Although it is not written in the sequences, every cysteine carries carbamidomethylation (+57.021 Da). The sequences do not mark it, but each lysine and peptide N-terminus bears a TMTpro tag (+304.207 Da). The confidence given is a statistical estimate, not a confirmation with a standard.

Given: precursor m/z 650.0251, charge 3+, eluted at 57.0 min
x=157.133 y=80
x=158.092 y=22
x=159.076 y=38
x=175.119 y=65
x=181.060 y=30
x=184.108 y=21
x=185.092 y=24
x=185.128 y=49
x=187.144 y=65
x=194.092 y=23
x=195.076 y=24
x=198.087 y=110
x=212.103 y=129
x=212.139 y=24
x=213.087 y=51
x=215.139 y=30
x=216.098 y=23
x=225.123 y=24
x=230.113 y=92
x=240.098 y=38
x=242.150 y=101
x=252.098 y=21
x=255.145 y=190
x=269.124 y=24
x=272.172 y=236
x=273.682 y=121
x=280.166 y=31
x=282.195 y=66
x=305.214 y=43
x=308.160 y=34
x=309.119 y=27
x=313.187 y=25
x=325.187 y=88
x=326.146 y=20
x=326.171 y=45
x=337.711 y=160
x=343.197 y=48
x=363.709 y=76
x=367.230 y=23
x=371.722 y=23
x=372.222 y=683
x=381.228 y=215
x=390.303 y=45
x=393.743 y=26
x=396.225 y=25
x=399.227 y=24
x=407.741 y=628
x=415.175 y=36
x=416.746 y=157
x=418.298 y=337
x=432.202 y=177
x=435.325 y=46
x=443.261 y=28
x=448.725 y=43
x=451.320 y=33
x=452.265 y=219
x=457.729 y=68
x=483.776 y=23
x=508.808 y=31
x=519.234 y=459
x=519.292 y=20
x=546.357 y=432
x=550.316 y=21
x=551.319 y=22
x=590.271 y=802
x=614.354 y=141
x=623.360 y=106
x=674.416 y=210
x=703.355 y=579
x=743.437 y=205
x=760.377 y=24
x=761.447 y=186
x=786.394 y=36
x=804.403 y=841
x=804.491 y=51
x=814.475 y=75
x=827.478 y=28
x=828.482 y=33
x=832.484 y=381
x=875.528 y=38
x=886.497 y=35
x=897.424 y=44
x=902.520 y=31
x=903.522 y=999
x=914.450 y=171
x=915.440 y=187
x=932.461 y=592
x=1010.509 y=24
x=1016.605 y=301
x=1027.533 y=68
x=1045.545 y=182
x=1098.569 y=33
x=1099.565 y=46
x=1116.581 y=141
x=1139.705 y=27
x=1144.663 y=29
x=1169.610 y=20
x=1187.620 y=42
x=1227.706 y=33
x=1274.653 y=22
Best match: LQQSAALQTLASCPR
Certainty: 99%
PTMs: only the fixed ones
Formula: C76[13C]7H143N23[15N]2O26S
Backbone bonds with an ion: 14 of 14
Protein match: Geranylgeranyl transferase type-2 subunit alpha (Rabggta, Q9JHK4)
Taxon: Mus musculus
Neutral mass: 1947.053 Da
Fragment assignments: 157.13: internal AL-CO, 158.09: y1-NH3, 159.08: internal SA, 175.12: y1, 185.13: internal AL, 187.14: internal TL-CO, 198.09: internal QS-H2O, 212.10: internal QT-H2O, 215.14: internal TL, 216.10: internal QS, 230.11: internal QT, 242.15: internal LQ, 255.15: y2-NH3, 272.17: y2, 305.21: intact tag, 313.19: internal ALQ, 325.19: internal LQT-H2O, 343.20: internal LQT, 390.30: a1, 415.18: y3-NH3, 418.30: b1, 432.20: y3, 457.73: y8-H2O++, 519.23: y4, 546.36: b2, 590.27: y5, 674.42: b3, 703.36: y6, 743.44: b4-H2O, 761.45: b4, 786.39: y7-H2O, 804.40: y7, 804.49: a5, 814.48: b5-H2O, 832.48: b5, 875.53: a6, 886.50: b6-NH3, 903.52: b6, 914.45: y8-H2O, 915.44: y8-NH3, 932.46: y8, 1016.61: b7, 1027.53: y9-H2O, 1045.55: y9, 1098.57: y10-H2O, 1099.57: y10-NH3, 1116.58: y10, 1144.66: b8, 1169.61: y11-H2O, 1187.62: y11, 1227.71: b9-H2O, 1274.65: y12

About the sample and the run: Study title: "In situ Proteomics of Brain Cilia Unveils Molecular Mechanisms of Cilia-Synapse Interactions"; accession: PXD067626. Species: Mus musculus. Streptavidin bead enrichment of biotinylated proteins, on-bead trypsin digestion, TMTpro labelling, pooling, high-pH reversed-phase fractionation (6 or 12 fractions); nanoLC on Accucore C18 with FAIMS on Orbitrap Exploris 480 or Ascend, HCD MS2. Conditions of this sample: extract: streptavidin-enriched biotinylated proteins; fraction: fraction 10. Protease used: trypsin. Peptides were fragmented with HCD.